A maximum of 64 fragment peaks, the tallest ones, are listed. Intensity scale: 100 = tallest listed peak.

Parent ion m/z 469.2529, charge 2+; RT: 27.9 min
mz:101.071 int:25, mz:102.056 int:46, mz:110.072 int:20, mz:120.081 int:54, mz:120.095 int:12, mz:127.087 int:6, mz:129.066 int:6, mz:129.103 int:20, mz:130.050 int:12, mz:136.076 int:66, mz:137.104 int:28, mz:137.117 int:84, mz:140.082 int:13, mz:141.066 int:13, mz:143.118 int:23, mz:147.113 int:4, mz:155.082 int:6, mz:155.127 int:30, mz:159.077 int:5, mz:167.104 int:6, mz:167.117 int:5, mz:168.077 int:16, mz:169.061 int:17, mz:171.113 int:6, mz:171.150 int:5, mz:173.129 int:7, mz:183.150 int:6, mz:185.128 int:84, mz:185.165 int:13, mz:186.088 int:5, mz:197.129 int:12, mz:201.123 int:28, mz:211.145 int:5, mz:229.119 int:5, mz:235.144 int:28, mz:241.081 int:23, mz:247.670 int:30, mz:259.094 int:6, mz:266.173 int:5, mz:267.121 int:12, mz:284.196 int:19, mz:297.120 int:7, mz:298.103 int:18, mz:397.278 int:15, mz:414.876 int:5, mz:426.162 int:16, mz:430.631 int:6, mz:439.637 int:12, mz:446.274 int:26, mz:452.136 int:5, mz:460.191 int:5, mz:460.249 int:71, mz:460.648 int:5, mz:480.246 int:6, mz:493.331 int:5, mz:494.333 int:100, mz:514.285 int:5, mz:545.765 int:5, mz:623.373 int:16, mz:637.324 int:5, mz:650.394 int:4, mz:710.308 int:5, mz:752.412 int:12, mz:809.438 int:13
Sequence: QGEEPLVR(+10) (secure, 99%)
PTMs: a heavy SILAC label on R8 | Elemental formula: C33[13C]6H66N8[15N]4O14 | Mass error: +0.9 ppm | Intensity explained: 44% | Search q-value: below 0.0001
Peaks accounted for: 185.13 -> y1; 284.20 -> y2; 397.28 -> y3; 494.33 -> y4; 247.67 -> y4^2; 623.37 -> y5; 752.41 -> y6; 809.44 -> y7; 186.09 -> b2; 167.12 -> y1-H2O; 168.08 -> b2-H2O; 169.06 -> b2-NH3; 297.12 -> b3-H2O; 298.10 -> b3-NH3; 426.16 -> b4-H2O; 101.07 -> a1; 460.25 -> precursor-H2O^2; 102.06 -> immonium E

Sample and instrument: SILAC-labeled Huh7.5 cells, biotin labeling, streptavidin pull-down of mixed light/heavy lysates, SDS-PAGE and in-gel trypsin digestion; nanoAcquity C18 60 min gradient, Q Exactive DDA top15 HCD. The sample: organism: Homo sapiens; hepatitis C virus; strain: Huh7.5; material: cell lysate streptavidin pull-down; extract: biotinylated proteins, streptavidin enrichment, in-gel trypsin digest. The digesting enzyme was trypsin. For these measurements the instrument was Q Exactive and fragmentation was done by HCD.